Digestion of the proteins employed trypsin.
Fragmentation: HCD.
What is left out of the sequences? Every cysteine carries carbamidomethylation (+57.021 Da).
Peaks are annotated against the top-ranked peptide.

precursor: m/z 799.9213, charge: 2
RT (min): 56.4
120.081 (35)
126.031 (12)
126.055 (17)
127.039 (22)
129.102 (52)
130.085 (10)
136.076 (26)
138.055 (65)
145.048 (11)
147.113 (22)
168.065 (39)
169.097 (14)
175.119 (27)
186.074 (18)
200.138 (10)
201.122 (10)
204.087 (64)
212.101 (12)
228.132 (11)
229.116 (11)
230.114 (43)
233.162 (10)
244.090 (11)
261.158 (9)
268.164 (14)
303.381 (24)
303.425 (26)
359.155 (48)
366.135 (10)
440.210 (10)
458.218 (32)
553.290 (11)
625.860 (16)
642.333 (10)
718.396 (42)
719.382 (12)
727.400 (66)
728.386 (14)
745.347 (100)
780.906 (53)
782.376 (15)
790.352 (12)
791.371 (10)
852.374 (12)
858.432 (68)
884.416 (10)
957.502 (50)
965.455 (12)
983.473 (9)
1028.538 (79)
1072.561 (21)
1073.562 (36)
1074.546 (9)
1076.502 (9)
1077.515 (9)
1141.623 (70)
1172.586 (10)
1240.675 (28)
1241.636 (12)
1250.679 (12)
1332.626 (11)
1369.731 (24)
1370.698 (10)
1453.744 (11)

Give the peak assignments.
175.119,y_1
212.101,b_2-18
230.114,b_2
268.164,internal LPG
359.155,b_3
440.210,b_4-18
458.218,b_4
745.347,y_7
858.432,y_8
957.502,y_9
1028.538,y_10
1141.623,y_11
1369.731,y_13

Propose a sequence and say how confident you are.
TQEVIAVLPGEQ[Deamidated]GTR
Confidence in the match: good, 90%

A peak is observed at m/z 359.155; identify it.
m/z 359.155 is b_3: the first 3 residues (TQE), charge 1+.

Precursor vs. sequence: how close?
Error -1.9 ppm vs. calculated m/z 799.9229.